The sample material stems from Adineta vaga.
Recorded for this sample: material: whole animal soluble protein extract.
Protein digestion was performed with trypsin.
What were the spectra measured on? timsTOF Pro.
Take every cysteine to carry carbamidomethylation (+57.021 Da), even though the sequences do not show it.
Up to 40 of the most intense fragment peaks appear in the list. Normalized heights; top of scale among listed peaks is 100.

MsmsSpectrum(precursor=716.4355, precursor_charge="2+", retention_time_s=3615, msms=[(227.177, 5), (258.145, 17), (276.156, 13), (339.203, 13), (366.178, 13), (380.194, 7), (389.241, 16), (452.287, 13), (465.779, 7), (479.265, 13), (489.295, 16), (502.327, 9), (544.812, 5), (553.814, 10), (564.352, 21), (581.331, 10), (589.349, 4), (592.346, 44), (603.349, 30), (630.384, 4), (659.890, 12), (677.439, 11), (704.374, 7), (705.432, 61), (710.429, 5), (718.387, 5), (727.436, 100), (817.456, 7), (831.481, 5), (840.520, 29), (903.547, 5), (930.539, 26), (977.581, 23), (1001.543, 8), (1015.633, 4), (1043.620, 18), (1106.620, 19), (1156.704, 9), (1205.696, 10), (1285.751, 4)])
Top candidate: LLVEHLPQIIEK (65%) or ILVEHLPQIIEK (35%)
Leucine and isoleucine cannot be told apart here.
Precursor neutral mass: 1430.856 Da
Peak annotations (first sequence): 227.177 (b2); 258.145 (y2-H2O); 276.156 (y2); 339.203 (int(LPQ)); 366.178 (int(VEH)); 380.194 (int(EHL)); 389.241 (y3); 452.287 (int(LPQI)); 465.779 (b8++); 479.265 (int(LVEH)); 489.295 (y8++); 502.327 (y4); 544.812 (y9-H2O++); 553.814 (y9++); 564.352 (a5); 581.331 (int(PQIIE)); 592.346 (b5); 603.349 (y10++); 630.384 (y5); 659.890 (y11++); 677.439 (a6); 705.432 (b6); 727.436 (y6); 840.520 (y7); 930.539 (b8); 977.581 (y8); 1015.633 (a9); 1043.620 (b9); 1106.620 (y9); 1156.704 (b10); 1205.696 (y10); 1285.751 (b11)